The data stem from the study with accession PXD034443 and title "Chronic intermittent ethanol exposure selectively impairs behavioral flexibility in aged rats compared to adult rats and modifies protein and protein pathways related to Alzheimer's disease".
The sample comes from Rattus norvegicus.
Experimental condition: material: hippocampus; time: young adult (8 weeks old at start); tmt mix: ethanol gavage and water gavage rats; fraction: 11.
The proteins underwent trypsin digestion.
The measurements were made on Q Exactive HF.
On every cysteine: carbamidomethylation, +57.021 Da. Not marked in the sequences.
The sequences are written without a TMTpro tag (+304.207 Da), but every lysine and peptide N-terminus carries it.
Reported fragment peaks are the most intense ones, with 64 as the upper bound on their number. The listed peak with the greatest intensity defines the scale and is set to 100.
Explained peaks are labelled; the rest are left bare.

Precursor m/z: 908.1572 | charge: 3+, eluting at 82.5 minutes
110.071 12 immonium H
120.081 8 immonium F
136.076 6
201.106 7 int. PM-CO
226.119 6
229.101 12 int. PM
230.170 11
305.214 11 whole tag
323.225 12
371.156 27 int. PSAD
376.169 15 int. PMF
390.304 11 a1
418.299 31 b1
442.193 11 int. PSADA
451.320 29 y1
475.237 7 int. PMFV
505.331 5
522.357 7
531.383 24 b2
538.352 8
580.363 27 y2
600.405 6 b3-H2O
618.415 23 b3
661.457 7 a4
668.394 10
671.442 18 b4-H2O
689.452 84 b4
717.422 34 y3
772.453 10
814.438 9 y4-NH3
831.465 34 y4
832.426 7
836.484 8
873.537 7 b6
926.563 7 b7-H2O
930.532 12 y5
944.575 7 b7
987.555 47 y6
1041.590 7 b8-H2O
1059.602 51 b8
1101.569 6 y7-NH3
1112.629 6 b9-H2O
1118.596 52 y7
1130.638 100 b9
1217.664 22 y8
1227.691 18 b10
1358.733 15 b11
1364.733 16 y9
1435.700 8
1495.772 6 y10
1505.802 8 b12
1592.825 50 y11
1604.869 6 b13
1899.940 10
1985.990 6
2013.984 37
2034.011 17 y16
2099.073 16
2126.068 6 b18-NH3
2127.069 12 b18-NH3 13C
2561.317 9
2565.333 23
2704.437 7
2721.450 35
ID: IISAPSADAPMFVMGVNHEK, probability 99%
Modifications: only the fixed ones
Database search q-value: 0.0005
Precursor neutral mass: 2721.450 Da
Peptide ends: one end was not made by the enzyme